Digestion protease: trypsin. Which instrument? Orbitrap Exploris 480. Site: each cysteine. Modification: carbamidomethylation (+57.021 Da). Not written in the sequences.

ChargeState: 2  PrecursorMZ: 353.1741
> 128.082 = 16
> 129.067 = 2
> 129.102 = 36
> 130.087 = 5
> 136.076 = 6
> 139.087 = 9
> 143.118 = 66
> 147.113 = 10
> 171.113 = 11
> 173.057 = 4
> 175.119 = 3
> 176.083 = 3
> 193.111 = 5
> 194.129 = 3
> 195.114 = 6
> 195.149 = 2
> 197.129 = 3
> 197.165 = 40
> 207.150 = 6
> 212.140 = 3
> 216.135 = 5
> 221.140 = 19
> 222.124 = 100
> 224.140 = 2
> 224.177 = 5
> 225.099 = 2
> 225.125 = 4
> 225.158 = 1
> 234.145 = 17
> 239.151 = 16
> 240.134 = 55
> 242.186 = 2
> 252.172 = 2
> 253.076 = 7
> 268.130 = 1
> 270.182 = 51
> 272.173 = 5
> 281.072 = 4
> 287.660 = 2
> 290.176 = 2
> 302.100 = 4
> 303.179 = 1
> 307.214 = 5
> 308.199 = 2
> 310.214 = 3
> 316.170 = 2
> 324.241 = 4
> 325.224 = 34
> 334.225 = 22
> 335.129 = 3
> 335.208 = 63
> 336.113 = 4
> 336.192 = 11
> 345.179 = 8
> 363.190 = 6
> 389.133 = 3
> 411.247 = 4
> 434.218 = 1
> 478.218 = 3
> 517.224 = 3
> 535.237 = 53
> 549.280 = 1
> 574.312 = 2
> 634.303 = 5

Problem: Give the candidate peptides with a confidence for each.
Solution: AVGDESK - 99%

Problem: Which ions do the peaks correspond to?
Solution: 147.11 y1; 234.15 y2; 363.19 y3; 478.22 y4; 535.24 y5; 634.30 y6; 171.11 b2; 129.10 y1-H2O; 130.09 y1-NH3; 216.14 y2-H2O; 345.18 y3-H2O; 517.22 y5-H2O; 143.12 a2; 302.10 internal GDE; 389.13 internal GDES

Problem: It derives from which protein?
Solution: Serotransferrin (A0A8C4EL87), residues 538 to 544 (not unique: other genes encoding it, 6).

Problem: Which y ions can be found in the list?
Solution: y1, y2, y3, y4, y5 and y6.

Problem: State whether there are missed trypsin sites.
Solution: None.